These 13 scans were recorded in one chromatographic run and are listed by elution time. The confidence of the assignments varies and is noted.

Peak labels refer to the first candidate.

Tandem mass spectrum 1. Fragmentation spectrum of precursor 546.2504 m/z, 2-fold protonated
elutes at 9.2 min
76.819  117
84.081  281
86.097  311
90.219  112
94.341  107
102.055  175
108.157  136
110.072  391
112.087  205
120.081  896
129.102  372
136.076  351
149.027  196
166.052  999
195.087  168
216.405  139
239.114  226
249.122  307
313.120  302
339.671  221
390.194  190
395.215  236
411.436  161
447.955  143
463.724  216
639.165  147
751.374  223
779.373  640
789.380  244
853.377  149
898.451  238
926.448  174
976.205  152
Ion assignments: 166.052 y(1) | 313.120 y(2) | 853.377 y(7) | 239.114 b(2) | 395.215 b(3) | 779.373 b(7) | 390.194 b(7)++ | 926.448 b(8) | 463.724 b(8)++ | 249.122 y(2)-CH4SO | 789.380 y(7)-CH4SO | 898.451 a(8) | 102.055 imm(E) | 110.072 imm(H) | 112.087 imm(R-NH3) | 120.081 imm(F)
Peptide: THRPTGEFM(ox)
Est. probability: 95%
Lower-ranked matches: none in contention
Calculated monoisotopic mass: 1090.4866 Da; Share of listed intensity explained: 63%; Protein match: HLA class II histocompatibility antigen, DP alpha 1 chain (HLA-DPA1, P20036)

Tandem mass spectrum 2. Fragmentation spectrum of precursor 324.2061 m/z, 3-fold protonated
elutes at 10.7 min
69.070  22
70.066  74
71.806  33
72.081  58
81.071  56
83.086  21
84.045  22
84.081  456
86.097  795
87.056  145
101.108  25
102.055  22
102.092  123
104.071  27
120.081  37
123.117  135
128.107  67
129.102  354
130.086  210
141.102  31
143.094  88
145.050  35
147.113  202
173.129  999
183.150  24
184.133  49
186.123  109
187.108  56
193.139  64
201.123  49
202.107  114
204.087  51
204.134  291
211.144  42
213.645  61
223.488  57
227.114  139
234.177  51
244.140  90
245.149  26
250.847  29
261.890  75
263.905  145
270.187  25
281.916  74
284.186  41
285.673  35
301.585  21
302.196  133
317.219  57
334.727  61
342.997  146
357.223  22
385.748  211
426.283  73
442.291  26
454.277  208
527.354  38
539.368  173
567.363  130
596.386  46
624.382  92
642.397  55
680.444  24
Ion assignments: 147.113 y(1) | 204.134 y(2) | 317.219 y(3) | 385.748 y(7)++ | 201.123 b(2) | 567.363 b(5) | 284.186 b(5)++ | 129.102 y(1)-H2O | 130.086 y(1)-NH3 | 186.123 y(2)-H2O | 187.108 y(2)-NH3 | 173.129 a(2) | 539.368 a(5) | 454.277 internal-LRPS | 70.066 imm(P) | 72.081 imm(V) | 84.081 imm(K-NH3) | 86.097 imm(L/I) | 101.108 imm(K)
Peptide: TVLRPSLGK
Est. probability: 99%
Lower-ranked matches: none in contention
Calculated monoisotopic mass: 969.5971 Da; Share of listed intensity explained: 62%; Protein match: Wee1-like protein kinase 2 (WEE2, P0C1S8)

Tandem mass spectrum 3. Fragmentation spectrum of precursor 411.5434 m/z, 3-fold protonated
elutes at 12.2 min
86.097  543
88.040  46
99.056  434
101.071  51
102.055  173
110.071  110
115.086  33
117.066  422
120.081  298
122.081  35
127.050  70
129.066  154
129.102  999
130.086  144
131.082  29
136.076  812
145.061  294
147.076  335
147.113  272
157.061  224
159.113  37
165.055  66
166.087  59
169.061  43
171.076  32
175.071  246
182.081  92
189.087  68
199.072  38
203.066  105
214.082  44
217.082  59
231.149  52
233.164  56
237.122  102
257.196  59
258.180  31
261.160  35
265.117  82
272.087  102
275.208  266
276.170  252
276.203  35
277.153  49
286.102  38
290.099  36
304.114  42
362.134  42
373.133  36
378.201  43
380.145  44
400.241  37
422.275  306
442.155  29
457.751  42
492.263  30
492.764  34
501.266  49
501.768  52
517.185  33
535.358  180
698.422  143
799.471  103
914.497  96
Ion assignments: 147.113 y(1) | 275.208 y(2) | 422.275 y(3) | 535.358 y(4) | 698.422 y(5) | 799.471 y(6) | 400.241 y(6)++ | 914.497 y(7) | 457.751 y(7)++ | 501.266 y(8)++ | 145.061 b(2) | 129.102 y(1)-H2O | 130.086 y(1)-NH3 | 257.196 y(2)-H2O | 258.180 y(2)-NH3 | 492.263 y(8)-H2O++ | 127.050 b(2)-H2O | 214.082 b(3)-H2O | 517.185 b(6)-H2O | 117.066 a(2) | 147.076 internal-SS-CO | 157.061 internal-SS-H2O | 175.071 internal-SS | 189.087 internal-DT-CO | 199.072 internal-DT-H2O | 203.066 internal-SD | 217.082 internal-DT | 233.164 internal-LF-CO | 237.122 internal-TY-CO | 261.160 internal-LF | 265.117 internal-TY | 272.087 internal-SSD-H2O | 276.170 internal-FK | 277.153 internal-YL | 286.102 internal-SDT-H2O | 290.099 internal-SSD | 304.114 internal-SDT | 362.134 internal-DTY-H2O | 378.201 internal-TYL | 380.145 internal-DTY | 86.097 imm(L/I) | 88.040 imm(D) | 120.081 imm(F) | 136.076 imm(Y) | 492.764 y(8)-H2O++ isotope | 501.768 y(8)++ isotope
Peptide: GSSSDTYLFKK
Est. probability: 99%
Lower-ranked matches: none in contention
Calculated monoisotopic mass: 1231.6085 Da; Share of listed intensity explained: 83%; Protein match: RNA-binding protein 43 (RBM43, Q6ZSC3)

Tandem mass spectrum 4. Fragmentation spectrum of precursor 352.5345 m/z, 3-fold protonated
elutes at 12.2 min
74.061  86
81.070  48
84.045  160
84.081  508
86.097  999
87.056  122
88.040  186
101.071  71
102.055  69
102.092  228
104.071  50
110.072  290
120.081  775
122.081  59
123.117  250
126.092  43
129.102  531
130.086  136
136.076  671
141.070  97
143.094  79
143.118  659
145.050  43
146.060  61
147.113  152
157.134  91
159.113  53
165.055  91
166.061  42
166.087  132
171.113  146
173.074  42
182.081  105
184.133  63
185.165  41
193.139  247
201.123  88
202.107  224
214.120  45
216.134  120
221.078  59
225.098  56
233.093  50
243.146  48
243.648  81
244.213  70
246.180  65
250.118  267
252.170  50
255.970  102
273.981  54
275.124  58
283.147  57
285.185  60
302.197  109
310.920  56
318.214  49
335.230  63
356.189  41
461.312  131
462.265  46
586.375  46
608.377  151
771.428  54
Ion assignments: 147.113 y(1) | 74.061 y(1)++ | 246.180 y(2) | 461.312 y(4) | 608.377 y(5) | 771.428 y(6) | 171.113 b(2) | 129.102 y(1)-H2O | 130.086 y(1)-NH3 | 143.118 a(2) | 84.081 imm(K-NH3) | 87.056 imm(N) | 120.081 imm(F) | 136.076 imm(Y)
Peptide: AVNYFSKVK
Est. probability: 99%
Lower-ranked matches: none in contention
Calculated monoisotopic mass: 1054.5811 Da; Share of listed intensity explained: 43%; Protein match: Clathrin heavy chain 1 (CLTC, Q00610)

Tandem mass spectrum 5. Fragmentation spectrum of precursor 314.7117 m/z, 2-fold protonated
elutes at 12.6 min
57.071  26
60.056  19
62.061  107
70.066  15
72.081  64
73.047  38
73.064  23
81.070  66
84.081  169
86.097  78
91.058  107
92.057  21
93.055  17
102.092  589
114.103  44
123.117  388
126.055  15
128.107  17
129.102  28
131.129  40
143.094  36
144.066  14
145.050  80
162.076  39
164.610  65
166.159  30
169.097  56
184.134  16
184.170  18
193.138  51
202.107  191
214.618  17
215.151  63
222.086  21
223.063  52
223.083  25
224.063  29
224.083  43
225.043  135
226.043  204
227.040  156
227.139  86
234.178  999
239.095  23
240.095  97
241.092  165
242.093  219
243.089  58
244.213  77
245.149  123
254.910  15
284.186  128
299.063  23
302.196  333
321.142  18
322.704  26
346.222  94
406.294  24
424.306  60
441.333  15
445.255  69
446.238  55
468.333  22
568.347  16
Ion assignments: none made
Peptide: no reliable match

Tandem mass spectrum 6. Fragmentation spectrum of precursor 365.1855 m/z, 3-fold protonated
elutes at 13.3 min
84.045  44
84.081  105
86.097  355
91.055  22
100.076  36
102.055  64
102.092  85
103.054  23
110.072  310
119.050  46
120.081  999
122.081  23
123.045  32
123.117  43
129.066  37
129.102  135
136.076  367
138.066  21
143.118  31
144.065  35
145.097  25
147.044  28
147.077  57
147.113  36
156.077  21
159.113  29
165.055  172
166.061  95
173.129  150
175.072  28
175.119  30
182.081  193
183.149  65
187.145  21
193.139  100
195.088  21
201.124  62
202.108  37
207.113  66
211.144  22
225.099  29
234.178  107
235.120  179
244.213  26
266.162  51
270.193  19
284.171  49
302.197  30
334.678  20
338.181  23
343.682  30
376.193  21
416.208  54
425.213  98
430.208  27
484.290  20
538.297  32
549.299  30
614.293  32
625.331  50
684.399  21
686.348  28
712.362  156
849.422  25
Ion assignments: 182.081 y(1) | 338.181 y(2) | 538.297 y(4) | 625.331 y(5) | 712.362 y(6) | 849.422 y(7) | 425.213 y(7)++ | 416.208 y(7)-H2O++ | 147.077 internal-SS-CO | 173.129 internal-SL-CO | 175.072 internal-SS | 201.124 internal-SL | 225.099 internal-HS | 235.120 internal-PH | 270.193 internal-LR | 86.097 imm(L/I) | 110.072 imm(H) | 120.081 imm(F) | 136.076 imm(Y)
Peptide: FPHSSSLRY
Est. probability: 99%
Lower-ranked matches: none in contention
Calculated monoisotopic mass: 1092.5352 Da; Share of listed intensity explained: 61%; Protein match: Zinc finger protein 440 (ZNF440, Q8IYI8)

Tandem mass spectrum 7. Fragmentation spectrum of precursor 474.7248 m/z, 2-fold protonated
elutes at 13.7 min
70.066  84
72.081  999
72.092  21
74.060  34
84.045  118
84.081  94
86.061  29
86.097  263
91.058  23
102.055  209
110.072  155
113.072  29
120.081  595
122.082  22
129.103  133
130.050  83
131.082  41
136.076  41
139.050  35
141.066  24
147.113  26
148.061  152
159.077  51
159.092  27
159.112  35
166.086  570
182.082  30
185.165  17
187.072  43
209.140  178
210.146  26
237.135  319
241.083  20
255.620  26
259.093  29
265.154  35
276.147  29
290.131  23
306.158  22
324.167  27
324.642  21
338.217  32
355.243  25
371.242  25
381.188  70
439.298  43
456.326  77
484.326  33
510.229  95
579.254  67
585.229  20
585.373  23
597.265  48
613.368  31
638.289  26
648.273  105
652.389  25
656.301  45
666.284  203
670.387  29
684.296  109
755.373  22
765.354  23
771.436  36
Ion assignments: 166.086 y(1) | 265.154 y(2) | 237.135 b(2) | 324.167 b(3) | 381.188 b(4) | 510.229 b(5) | 255.620 b(5)++ | 597.265 b(6) | 684.296 b(7) | 306.158 b(3)-H2O | 579.254 b(6)-H2O | 290.131 b(6)-H2O++ | 666.284 b(7)-H2O | 765.354 b(8)-H2O | 209.140 a(2) | 656.301 a(7) | 159.077 internal-GE-CO | 187.072 internal-GE | 72.081 imm(V) | 84.045 imm(E-H2O) | 102.055 imm(E) | 110.072 imm(H) | 120.081 imm(F)
Peptide: HVSGESSVF
Est. probability: 99%
Lower-ranked matches: none in contention
Calculated monoisotopic mass: 947.4349 Da; Share of listed intensity explained: 68%

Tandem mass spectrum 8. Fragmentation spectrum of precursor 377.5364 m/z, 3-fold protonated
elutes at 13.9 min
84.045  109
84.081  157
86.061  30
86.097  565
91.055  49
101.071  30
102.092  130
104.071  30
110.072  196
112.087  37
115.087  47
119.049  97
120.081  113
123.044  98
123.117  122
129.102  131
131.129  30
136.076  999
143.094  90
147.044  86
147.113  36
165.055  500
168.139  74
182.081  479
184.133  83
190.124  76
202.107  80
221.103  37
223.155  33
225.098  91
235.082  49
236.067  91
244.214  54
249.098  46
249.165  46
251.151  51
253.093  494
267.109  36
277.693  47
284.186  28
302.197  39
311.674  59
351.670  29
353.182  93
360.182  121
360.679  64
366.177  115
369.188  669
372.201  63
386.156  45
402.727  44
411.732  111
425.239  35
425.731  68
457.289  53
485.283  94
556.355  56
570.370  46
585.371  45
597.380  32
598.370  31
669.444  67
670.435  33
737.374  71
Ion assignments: 182.081 y(1) | 253.093 b(2) | 366.177 b(3) | 737.374 b(6) | 369.188 b(6)++ | 425.731 b(7)++ | 235.082 b(2)-H2O | 360.182 b(6)-H2O++ | 360.679 b(6)-NH3++ | 225.098 a(2) | 223.155 internal-HI-CO | 251.151 internal-HI | 372.201 internal-QSR | 485.283 internal-IQSR | 84.045 imm(Q-NH3) | 86.097 imm(L/I) | 101.071 imm(Q) | 110.072 imm(H) | 112.087 imm(R-NH3) | 136.076 imm(Y)
Peptide: DHIQSRIVY
Est. probability: 98%
Lower-ranked matches: none in contention
Calculated monoisotopic mass: 1129.5880 Da; Share of listed intensity explained: 57%

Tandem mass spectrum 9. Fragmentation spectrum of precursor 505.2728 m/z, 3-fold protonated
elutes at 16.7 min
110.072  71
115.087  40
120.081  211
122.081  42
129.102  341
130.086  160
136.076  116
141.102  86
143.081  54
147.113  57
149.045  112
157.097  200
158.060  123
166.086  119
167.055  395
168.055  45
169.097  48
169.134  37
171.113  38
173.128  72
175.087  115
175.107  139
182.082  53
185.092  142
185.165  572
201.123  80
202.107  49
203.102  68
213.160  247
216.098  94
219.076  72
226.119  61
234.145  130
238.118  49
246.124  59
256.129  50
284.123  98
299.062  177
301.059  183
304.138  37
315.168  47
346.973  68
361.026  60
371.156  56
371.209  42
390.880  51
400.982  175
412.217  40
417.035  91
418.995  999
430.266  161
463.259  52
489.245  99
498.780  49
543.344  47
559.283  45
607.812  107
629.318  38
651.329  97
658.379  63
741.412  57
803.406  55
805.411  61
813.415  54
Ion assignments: none made
Peptide: no confident match

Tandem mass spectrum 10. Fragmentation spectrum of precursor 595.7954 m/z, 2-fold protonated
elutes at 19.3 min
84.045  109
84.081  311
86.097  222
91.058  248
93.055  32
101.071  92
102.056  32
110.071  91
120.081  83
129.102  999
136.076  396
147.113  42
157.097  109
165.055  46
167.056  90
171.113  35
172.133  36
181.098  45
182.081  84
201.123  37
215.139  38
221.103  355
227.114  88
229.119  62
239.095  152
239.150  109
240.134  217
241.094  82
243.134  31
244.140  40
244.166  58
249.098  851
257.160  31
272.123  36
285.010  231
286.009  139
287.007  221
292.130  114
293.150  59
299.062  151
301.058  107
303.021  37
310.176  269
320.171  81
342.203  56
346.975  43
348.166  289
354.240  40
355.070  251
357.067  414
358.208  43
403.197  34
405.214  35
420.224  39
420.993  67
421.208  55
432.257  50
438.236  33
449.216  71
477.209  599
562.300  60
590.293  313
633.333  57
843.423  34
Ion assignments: 182.081 y(1) | 310.176 y(2) | 438.236 y(3) | 843.423 y(6) | 249.098 b(2) | 348.166 b(3) | 477.209 b(4) | 590.293 b(5) | 293.150 y(2)-NH3 | 420.224 y(3)-H2O | 421.208 y(3)-NH3 | 84.045 a(1) | 221.103 a(2) | 320.171 a(3) | 449.216 a(4) | 562.300 a(5) | 201.123 internal-VE-CO | 215.139 internal-EL-CO | 229.119 internal-VE | 243.134 internal-EL | 257.160 internal-QK | 292.130 internal-YQ | 342.203 internal-VEL | 405.214 internal-LYQ | 84.081 imm(K-NH3) | 86.097 imm(L/I) | 101.071 imm(Q) | 102.056 imm(E) | 110.071 imm(H) | 136.076 imm(Y)
Peptide: (pyro)-QHVELYQKY
Est. probability: 99%
Lower-ranked matches: none in contention
Calculated monoisotopic mass: 1189.5768 Da; Share of listed intensity explained: 52%; Protein match: Transforming growth factor beta-1 proprotein (TGFB1, P01137)

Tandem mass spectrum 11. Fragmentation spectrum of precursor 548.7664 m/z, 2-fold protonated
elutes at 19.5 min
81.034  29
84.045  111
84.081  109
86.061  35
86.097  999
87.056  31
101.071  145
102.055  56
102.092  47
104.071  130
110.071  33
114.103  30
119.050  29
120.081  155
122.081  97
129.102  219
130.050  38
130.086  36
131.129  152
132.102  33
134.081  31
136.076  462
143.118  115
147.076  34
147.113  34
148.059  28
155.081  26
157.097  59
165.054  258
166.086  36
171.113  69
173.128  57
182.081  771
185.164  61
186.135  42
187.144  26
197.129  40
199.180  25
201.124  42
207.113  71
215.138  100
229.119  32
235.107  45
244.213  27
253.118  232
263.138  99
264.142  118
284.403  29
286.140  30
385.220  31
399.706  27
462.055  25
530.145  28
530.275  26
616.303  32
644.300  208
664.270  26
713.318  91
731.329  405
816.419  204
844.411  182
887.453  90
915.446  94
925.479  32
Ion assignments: 182.081 y(1) | 253.118 y(2) | 229.119 b(2) | 385.220 b(3) | 644.300 b(6) | 731.329 b(7) | 844.411 b(8) | 915.446 b(9) | 235.107 y(2)-H2O | 713.318 b(7)-H2O | 201.124 a(2) | 616.303 a(6) | 816.419 a(8) | 887.453 a(9) | 86.097 imm(L/I) | 136.076 imm(Y)
Peptide: DLRGSDSIAY
Est. probability: 95%
Lower-ranked matches: none in contention
Calculated monoisotopic mass: 1095.5197 Da; Share of listed intensity explained: 56%; Protein match: Alpha-adducin (ADD1, P35611)

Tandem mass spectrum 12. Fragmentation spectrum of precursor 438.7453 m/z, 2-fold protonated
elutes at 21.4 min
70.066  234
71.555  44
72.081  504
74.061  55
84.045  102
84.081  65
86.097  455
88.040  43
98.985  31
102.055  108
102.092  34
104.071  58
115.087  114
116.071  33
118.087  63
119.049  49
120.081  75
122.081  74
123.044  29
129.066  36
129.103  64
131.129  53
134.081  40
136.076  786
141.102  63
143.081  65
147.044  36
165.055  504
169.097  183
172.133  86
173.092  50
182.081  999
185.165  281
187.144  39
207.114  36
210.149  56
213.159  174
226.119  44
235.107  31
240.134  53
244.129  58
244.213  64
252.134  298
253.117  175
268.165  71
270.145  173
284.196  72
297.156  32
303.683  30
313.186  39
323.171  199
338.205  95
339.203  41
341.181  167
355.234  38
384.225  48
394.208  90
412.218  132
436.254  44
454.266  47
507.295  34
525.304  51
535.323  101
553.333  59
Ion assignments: 182.081 y(1) | 253.117 y(2) | 213.159 b(2) | 284.196 b(3) | 553.333 b(6) | 235.107 y(2)-H2O | 535.323 b(6)-H2O | 185.165 a(2) | 115.087 internal-AA-CO | 141.102 internal-AP-CO | 143.081 internal-AA | 169.097 internal-AP | 173.092 internal-AT | 226.119 internal-ATA-H2O | 240.134 internal-APA | 244.129 internal-ATA | 252.134 internal-PAT-H2O | 268.165 internal-VAP | 270.145 internal-PAT | 339.203 internal-VAPA | 341.181 internal-APAT | 412.218 internal-PATAA | 70.066 imm(P) | 72.081 imm(V) | 74.061 imm(T) | 86.097 imm(L/I) | 136.076 imm(Y)
Peptide: LVAPATAAY
Est. probability: 98%
Lower-ranked matches: none in contention
Calculated monoisotopic mass: 875.4753 Da; Share of listed intensity explained: 68%; Protein match: Insulin receptor substrate 2 (IRS2, Q9Y4H2)

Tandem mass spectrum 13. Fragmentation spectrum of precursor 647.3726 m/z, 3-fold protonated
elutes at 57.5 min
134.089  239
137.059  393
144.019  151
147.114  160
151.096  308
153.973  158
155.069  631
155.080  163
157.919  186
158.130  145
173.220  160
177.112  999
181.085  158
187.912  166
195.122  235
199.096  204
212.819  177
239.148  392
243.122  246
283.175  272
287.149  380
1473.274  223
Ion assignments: none made
Peptide: unidentified

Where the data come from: The biological material was derived from Homo sapiens. The sample: material: kidney tumour tissue; clinical group: renal cell carcinoma; extract: HLA class I immunopeptides (W6/32 immunoprecipitation); fraction: 1. Proteolytic digestion was not part of the sample preparation. Data acquired on Q Exactive HF.